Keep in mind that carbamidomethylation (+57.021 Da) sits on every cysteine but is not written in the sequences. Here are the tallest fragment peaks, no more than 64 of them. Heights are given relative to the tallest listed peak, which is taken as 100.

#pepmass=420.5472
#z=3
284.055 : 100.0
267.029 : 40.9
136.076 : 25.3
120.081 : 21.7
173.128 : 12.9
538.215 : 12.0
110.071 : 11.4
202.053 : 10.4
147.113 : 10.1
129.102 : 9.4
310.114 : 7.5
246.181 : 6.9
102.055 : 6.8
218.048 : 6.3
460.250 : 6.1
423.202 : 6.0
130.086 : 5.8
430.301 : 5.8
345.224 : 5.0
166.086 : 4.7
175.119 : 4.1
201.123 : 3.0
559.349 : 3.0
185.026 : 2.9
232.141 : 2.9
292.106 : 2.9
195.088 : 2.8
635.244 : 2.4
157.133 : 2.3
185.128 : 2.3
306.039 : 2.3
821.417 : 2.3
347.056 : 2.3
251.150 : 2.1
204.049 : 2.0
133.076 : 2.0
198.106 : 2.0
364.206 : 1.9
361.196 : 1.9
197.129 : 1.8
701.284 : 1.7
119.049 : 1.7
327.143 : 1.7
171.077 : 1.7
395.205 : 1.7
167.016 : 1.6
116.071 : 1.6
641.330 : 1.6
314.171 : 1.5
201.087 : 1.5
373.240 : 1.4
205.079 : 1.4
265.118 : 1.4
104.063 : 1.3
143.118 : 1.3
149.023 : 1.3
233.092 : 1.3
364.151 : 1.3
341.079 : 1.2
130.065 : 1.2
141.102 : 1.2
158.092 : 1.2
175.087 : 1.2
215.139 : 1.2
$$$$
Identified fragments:
y1 +K: 147.113
y2 +V: 246.181
y4 +AI: 430.301
y5 +E: 559.349
b2 +HG: 195.088
b3 +D: 310.114
b4 +I: 423.202
b6 +DY: 701.284
y1-H2O: 129.102
y1-NH3: 130.086
b3-H2O: 292.106
a4: 395.205
int. EAI: 314.171
int. YEA: 364.151
imm(E): 102.055
imm(H): 110.071
imm(Y): 136.076
Top hit: HGDIDYEAIVK, 0.99
Chemical formula: C56H86N14O19
Calculated mass: 1258.6194 Da
Precursor mass error: +0.3 ppm
Matched intensity: 28%
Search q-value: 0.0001
Protein: 26S proteasome regulatory subunit 10B (psmc6, Q6DRD2)
Residues: 323-333
Taxon: Danio rerio
Order taken from the database: H1-G2, D5-Y6, A8-I9

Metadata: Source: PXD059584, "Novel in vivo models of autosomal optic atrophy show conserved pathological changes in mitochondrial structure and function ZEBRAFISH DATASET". The origin of the sample is Danio rerio. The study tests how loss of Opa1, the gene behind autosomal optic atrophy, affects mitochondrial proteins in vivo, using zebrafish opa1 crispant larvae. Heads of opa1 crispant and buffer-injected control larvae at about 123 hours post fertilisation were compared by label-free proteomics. Peptides were produced with trypsin as the protease. Data acquired on Q Exactive. Note that fragments of known charge are reported as if singly charged.